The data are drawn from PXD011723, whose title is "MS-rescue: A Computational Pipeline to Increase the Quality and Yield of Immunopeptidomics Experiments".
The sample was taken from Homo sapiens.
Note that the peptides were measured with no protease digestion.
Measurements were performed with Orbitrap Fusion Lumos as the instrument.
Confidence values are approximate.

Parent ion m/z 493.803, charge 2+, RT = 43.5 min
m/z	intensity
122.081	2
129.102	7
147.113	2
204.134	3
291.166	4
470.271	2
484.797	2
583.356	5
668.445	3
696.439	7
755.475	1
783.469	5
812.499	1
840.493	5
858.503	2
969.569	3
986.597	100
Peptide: RLAELLSGK
Chance of being right: 98%
Modified residues: none
Chemical formula: C43H79N13O13
Monoisotopic mass: 985.5920 Da
Intensity explained: 95%
Backbone bonds with an ion: 5 of 8
From protein: Calpain-15 (CAPN15, O75808)
Measured neutral mass: 985.591 Da
Identified fragments:
129.102: y1-H2O
147.113: y1
204.134: y2
291.166: y3
470.271: b4
484.797: prec-H2O(2+)
583.356: b5
668.445: a6
696.439: b6
755.475: a7
783.469: b7
812.499: a8
840.493: b8
986.597: prec